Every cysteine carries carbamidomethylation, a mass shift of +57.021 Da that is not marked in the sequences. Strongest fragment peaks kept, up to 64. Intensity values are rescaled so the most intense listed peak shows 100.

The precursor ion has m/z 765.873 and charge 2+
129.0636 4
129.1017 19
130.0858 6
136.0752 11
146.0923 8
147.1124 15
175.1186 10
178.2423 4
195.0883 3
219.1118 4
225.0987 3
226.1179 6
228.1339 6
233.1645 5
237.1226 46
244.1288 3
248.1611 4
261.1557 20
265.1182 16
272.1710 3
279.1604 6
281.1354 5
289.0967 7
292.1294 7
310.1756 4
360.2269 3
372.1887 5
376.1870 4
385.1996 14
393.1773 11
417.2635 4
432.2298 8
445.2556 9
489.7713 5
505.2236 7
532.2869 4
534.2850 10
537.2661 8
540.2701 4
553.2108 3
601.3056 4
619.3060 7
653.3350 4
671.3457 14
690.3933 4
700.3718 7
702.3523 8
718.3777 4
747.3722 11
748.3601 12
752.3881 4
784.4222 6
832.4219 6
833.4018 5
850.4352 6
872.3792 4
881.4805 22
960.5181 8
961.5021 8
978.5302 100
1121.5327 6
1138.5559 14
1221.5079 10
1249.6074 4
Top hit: TYQCPPLHSSVNK, 0.99
Mods: only the fixed ones | Theoretical neutral mass: 1529.7297 Da | Matched intensity: 64% | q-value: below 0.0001 | Neutral mass: 1529.731 Da
Fragment ions:
y1 147.1124
y2 261.1557
y3 360.2269
y5 534.2850
y6 671.3457
y7 784.4222
y8 881.4805
y9 978.5302
y9(2+) 489.7713
y10 1138.5559
b2 265.1182
b3 393.1773
b4 553.2108
y1-H2O 129.1017
y1-NH3 130.0858
y2-NH3 244.1288
y6-H2O 653.3350
y9-H2O 960.5181
y9-NH3 961.5021
y10-NH3 1121.5327
y11-NH3 1249.6074
a2 237.1226
internal HS 225.0987
internal QC 289.0967
internal YQ 292.1294
internal PPLH 445.2556
internal PPLHS 532.2869
imm. Y 136.0752

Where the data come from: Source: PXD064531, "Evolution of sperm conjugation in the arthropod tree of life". The study traces how sperm conjugation evolved across arthropods and uses comparative proteomics of spermatostyles (sperm conjugate structures) from true bugs to test for molecular convergence with beetles. Spermatostyles pooled from several males were prepared in two replicate samples per species, each split into four gel slices. Sample conditions: organism: Cuerna striata; material: spermatostyles (pooled from several males); extract: SDS-PAGE gel slice, in-gel tryptic digest; fraction: gel slice 3. The digest was prepared with trypsin. Mass spectrometer used: Orbitrap Fusion Lumos.